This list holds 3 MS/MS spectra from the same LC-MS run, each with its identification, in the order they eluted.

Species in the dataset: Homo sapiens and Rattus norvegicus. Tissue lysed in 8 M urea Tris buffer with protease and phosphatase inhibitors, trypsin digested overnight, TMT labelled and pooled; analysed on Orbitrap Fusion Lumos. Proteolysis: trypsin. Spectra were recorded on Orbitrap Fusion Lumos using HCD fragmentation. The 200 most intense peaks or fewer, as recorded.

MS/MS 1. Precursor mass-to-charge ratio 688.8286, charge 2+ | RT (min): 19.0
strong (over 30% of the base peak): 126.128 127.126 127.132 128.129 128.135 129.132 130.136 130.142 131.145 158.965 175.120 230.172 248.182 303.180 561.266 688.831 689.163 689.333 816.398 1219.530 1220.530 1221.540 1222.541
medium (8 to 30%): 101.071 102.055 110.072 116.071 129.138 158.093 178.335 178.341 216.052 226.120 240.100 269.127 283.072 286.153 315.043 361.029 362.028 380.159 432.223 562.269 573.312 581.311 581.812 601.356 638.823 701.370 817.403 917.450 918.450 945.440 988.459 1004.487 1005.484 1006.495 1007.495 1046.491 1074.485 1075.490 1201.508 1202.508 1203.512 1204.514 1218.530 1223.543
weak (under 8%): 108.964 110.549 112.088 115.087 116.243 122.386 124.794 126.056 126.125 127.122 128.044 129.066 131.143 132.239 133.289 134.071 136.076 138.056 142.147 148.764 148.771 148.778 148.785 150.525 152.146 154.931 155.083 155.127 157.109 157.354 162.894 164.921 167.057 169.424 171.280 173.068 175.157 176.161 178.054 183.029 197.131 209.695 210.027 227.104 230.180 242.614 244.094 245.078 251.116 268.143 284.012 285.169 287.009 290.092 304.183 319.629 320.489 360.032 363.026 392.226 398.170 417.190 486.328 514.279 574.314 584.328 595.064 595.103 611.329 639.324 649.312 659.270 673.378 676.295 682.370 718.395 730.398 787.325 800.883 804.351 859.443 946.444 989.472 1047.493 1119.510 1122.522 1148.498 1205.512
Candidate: (tmt)-DK(succ)QDEEQR
Certainty: 90%
Marked peaks: 101.071 (immonium Q) | 102.055 (immonium E) | 112.088 (immonium R-NH3) | 126.125 (reporter) | 126.128 (reporter) | 127.122 (reporter) | 127.126 (reporter) | 127.132 (reporter) | 128.129 (reporter) | 128.135 (reporter) | 129.132 (reporter) | 129.138 (reporter) | 130.136 (reporter) | 130.142 (reporter) | 131.143 (reporter) | 131.145 (reporter) | 157.109 (y1-H2O) | 158.093 (y1-NH3) | 175.120 (y1) | 230.172 (intact tag) | 285.169 (y2-H2O) | 286.153 (y2-NH3) | 303.180 (y2) | 304.183 (y2 isotope) | 432.223 (y3) | 561.266 (y4) | 562.269 (y4 isotope) | 573.312 (b2) | 574.314 (b2 isotope) | 659.270 (y5-NH3) | 673.378 (a3) | 676.295 (y5) | 688.831 (parent++) | 689.333 (parent++ isotope) | 701.370 (b3) | 787.325 (y6-NH3) | 804.351 (y6) | 816.398 (b4) | 817.403 (b4 isotope) | 917.450 (a5) | 918.450 (a5 isotope) | 945.440 (b5) | 946.444 (b5 isotope) | 1046.491 (a6) | 1047.493 (a6 isotope) | 1074.485 (b6) | 1075.490 (b6 isotope)

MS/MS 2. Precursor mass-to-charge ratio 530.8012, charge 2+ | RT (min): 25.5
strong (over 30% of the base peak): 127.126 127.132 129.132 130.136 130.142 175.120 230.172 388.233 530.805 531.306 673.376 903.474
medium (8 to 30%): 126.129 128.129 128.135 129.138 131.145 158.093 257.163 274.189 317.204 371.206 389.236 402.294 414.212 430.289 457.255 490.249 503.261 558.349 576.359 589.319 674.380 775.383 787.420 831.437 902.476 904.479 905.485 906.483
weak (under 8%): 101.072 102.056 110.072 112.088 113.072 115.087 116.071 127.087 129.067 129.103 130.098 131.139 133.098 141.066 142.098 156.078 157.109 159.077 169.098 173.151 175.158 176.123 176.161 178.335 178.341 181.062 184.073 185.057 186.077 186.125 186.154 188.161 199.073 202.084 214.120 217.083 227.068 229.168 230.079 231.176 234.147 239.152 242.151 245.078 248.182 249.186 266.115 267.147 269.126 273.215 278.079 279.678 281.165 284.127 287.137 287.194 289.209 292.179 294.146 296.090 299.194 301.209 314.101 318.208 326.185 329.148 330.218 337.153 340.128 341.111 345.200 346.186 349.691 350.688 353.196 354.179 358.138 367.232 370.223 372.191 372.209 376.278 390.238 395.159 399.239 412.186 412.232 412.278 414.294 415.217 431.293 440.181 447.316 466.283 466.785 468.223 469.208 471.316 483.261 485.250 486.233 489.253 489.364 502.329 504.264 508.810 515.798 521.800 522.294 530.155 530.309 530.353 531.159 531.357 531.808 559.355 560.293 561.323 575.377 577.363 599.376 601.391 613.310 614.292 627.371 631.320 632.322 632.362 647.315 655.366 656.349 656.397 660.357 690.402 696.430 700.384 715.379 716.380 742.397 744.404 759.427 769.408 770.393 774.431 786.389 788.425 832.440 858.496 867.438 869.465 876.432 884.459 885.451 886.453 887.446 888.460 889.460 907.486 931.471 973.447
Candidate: (tmt)-SIQN(deam)NVR
Certainty: 98%
Marked peaks: 101.072 (immonium Q) | 112.088 (immonium R-NH3) | 126.129 (reporter) | 127.126 (reporter) | 127.132 (reporter) | 128.129 (reporter) | 128.135 (reporter) | 129.132 (reporter) | 129.138 (reporter) | 130.136 (reporter) | 130.142 (reporter) | 131.139 (reporter) | 131.145 (reporter) | 157.109 (y1-H2O) | 158.093 (y1-NH3) | 175.120 (y1) | 176.123 (y1 isotope) | 186.125 (int(NV-CO)) | 202.084 (int(N(deam)N-CO)) | 214.120 (int(NV)) | 230.079 (int(N(deam)N)) | 230.172 (intact tag) | 231.176 (intact tag isotope) | 242.151 (int(IQ)) | 257.163 (y2-NH3) | 274.189 (y2) | 289.209 (a1) | 317.204 (b1) | 318.208 (b1 isotope) | 329.148 (int(N(deam)NV)) | 358.138 (int(QN(deam)N)) | 370.223 (y3-H2O) | 371.206 (y3-NH3) | 372.209 (y3-NH3 isotope) | 388.233 (y3) | 389.236 (y3 isotope) | 390.238 (y3 2nd isotope) | 402.294 (a2) | 412.278 (b2-H2O) | 430.289 (b2) | 431.293 (b2 isotope) | 485.250 (y4-H2O) | 486.233 (y4-NH3) | 503.261 (y4) | 504.264 (y4 isotope) | 521.800 (parent-H2O++) | 522.294 (parent-NH3++) | 530.805 (parent++) | 531.306 (parent++ isotope) | 531.808 (parent++ 2nd isotope) | 558.349 (b3) | 559.355 (b3 isotope) | 614.292 (y5-NH3) | 631.320 (y5) | 632.322 (y5 isotope) | 655.366 (b4-H2O) | 656.349 (b4-NH3) | 673.376 (b4) | 674.380 (b4 isotope) | 744.404 (y6) | 759.427 (a5) | 769.408 (b5-H2O) | 770.393 (b5-NH3) | 787.420 (b5) | 788.425 (b5 isotope) | 869.465 (b6-NH3)

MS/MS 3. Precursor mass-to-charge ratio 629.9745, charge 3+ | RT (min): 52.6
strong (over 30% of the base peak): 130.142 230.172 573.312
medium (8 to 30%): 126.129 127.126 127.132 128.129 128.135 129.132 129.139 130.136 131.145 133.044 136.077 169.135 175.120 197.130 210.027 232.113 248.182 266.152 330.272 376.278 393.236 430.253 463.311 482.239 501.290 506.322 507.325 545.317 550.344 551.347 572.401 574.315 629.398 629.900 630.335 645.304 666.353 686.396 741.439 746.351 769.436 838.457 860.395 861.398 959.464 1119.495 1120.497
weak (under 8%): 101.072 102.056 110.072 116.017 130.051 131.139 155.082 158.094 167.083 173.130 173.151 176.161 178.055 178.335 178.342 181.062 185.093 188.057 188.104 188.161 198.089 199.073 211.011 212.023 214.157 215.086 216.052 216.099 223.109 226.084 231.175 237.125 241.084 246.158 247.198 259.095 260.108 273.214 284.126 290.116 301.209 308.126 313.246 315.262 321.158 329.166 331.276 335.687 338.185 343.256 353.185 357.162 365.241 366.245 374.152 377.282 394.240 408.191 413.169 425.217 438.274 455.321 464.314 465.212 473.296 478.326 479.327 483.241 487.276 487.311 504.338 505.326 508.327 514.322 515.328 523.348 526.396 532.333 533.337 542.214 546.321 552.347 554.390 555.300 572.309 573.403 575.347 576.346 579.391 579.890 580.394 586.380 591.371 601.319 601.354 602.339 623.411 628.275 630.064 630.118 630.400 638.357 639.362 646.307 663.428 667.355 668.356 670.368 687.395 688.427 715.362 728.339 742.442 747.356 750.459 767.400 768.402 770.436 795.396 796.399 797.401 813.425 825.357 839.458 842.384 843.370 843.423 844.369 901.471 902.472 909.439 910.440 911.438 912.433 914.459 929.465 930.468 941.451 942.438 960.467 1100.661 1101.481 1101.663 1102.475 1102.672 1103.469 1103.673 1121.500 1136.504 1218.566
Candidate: (tmt)-DK(succ)PVC(cam)VNTYGSYR
Certainty: 90%
Marked peaks: 126.129 (reporter) | 127.126 (reporter) | 127.132 (reporter) | 128.129 (reporter) | 128.135 (reporter) | 129.132 (reporter) | 129.139 (reporter) | 130.136 (reporter) | 130.142 (reporter) | 131.139 (reporter) | 131.145 (reporter) | 133.044 (immonium C(cam)) | 136.077 (immonium Y) | 158.094 (y1-NH3) | 175.120 (y1) | 230.172 (intact tag) | 231.175 (intact tag isotope) | 290.116 (int(YGS-H2O)) | 308.126 (int(YGS)) | 321.158 (y2-NH3) | 335.687 (b3++) | 338.185 (y2) | 357.162 (int(PVC(cam))) | 374.152 (int(C(cam)VN)) | 408.191 (y3-NH3) | 425.217 (y3) | 465.212 (y4-NH3) | 482.239 (y4) | 483.241 (y4 isotope) | 545.317 (a2) | 546.321 (a2 isotope) | 555.300 (b2-H2O) | 573.312 (b2) | 574.315 (b2 isotope) | 628.275 (y5-NH3) | 645.304 (y5) | 646.307 (y5 isotope) | 670.368 (b3) | 728.339 (y6-H2O) | 741.439 (a4) | 742.442 (a4 isotope) | 746.351 (y6) | 747.356 (y6 isotope) | 769.436 (b4) | 770.436 (b4 isotope) | 842.384 (y7-H2O) | 843.370 (y7-NH3) | 844.369 (y7-NH3 isotope) | 860.395 (y7) | 861.398 (y7 isotope) | 901.471 (a5) | 902.472 (a5 isotope) | 929.465 (b5) | 930.468 (b5 isotope) | 941.451 (y8-H2O) | 942.438 (y8-NH3) | 959.464 (y8) | 960.467 (y8 isotope) | 1101.481 (y9-H2O) | 1102.475 (y9-NH3) | 1103.469 (y9-NH3 isotope) | 1119.495 (y9) | 1120.497 (y9 isotope) | 1121.500 (y9 2nd isotope) | 1218.566 (y10)